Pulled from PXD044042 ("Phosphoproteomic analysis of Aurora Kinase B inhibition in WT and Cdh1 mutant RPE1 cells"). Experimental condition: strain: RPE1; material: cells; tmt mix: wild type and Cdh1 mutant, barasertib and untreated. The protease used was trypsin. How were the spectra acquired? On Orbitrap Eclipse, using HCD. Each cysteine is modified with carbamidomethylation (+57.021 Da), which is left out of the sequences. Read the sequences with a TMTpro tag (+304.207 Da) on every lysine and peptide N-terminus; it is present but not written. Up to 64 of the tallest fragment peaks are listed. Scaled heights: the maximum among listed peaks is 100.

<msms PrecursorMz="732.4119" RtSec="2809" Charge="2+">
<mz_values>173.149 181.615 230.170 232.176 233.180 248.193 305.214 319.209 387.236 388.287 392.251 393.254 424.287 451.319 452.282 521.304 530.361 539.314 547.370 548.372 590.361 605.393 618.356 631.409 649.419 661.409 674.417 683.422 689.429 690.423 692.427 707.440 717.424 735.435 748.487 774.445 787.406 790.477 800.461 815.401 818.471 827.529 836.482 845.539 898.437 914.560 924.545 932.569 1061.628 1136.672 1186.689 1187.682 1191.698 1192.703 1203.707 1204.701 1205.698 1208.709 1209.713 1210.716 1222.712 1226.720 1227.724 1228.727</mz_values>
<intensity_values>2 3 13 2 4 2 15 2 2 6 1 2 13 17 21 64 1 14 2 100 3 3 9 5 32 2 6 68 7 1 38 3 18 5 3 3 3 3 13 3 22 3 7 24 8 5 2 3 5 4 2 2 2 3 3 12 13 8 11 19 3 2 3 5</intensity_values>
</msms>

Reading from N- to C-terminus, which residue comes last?
Lysine, K.

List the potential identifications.
FS(+79.97)PVTPK
Reliability: 99%
Alternatives: none found

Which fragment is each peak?
451.319 y_1 | 548.372 y_2 | 649.419 y_3 | 748.487 y_4 | 845.539 y_5 | 452.282 b_1 | 815.401 b_4 | 530.361 y_2-18 | 631.409 y_3-18 | 827.529 y_5-18 | 914.560 y_6-98 | 521.304 b_2-98 | 618.356 b_3-98 | 717.424 b_4-98 | 818.471 b_5-98 | 898.437 b_5-18 | 424.287 a_1 | 787.406 a_4 | 683.422 p-98^2 | 305.214 tag ion